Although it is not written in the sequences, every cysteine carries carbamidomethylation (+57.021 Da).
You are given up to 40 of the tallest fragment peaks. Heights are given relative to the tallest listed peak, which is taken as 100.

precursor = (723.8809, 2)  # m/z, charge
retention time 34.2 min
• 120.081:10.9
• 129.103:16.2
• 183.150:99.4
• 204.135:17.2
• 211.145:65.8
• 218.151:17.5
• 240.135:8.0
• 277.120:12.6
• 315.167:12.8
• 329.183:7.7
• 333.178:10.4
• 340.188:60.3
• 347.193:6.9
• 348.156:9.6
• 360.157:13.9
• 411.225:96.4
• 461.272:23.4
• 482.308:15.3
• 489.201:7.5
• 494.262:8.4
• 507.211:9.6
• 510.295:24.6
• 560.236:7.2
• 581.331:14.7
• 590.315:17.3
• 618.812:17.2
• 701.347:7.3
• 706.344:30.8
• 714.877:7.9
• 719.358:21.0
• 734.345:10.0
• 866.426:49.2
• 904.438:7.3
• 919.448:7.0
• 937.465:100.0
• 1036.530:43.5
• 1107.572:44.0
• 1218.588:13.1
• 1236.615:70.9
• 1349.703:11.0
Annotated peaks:
120.081: immonium F
129.103: y1-H2O+
183.150: a2+
204.135: y2+
211.145: b2+
277.120: FE internal
315.167: y3-H2O+
333.178: y3+
340.188: b3+
348.156: AFE internal
411.225: b4+
461.272: y4+
510.295: b5+
581.331: b6+
590.315: y5+
618.812: y11++
701.347: y6-H2O+
714.877: precursor-H2O++
719.358: y6+
866.426: y7+
919.448: y8-H2O+
937.465: y8+
1036.530: y9+
1107.572: y10+
1236.615: y11+
1349.703: y12+
ID: PLEAVAFEEKEGK
Confidence: very high
Taxon: Homo sapiens; Precursor neutral mass: 1445.747 Da; Order not shown by the fragments: G12-K13

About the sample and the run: Sample: Homo sapiens. The fragmentation method was HCD.